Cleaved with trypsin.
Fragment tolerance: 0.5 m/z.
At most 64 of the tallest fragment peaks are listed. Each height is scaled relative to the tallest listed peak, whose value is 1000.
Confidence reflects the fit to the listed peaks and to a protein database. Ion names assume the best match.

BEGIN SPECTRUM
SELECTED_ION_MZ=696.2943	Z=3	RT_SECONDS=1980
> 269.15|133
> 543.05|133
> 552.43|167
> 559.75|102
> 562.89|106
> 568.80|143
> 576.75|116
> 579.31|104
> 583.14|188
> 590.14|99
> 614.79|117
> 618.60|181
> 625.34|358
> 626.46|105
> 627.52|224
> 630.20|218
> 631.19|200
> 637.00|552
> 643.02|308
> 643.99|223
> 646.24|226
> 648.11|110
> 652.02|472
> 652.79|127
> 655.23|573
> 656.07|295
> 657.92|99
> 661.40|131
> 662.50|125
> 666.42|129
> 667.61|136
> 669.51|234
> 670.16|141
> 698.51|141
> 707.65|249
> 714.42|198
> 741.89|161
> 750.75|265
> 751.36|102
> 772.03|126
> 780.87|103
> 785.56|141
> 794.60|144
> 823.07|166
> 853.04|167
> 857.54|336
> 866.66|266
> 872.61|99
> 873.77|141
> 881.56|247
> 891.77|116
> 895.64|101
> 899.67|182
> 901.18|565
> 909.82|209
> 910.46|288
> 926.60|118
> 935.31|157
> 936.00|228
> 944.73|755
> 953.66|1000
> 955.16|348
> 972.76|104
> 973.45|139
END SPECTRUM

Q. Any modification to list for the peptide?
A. No modifications to list.

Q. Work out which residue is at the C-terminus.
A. The residue is tyrosine (Y).

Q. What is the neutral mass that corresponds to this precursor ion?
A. 2085.861 Da; that is (m/z − 1.00728) times 3.

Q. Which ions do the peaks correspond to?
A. b23++ = 953.66, b22-H2O++ = 901.18, b21-H2O++ = 857.54, b21++ = 866.66, b18++ = 750.75, b17++ = 707.65, b22++ = 909.82, y21++ = 899.67, b20++ = 823.07, y16++ or b18-H2O++ = 741.89, b19++ = 794.60, b14++ = 568.80, y2 = 269.15

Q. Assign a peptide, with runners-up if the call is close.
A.
1. AAFGGSGGRGSSSGGGYSSGSSSY (secure)

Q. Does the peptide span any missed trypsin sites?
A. Missed cleavages: 1; C-terminal to R9.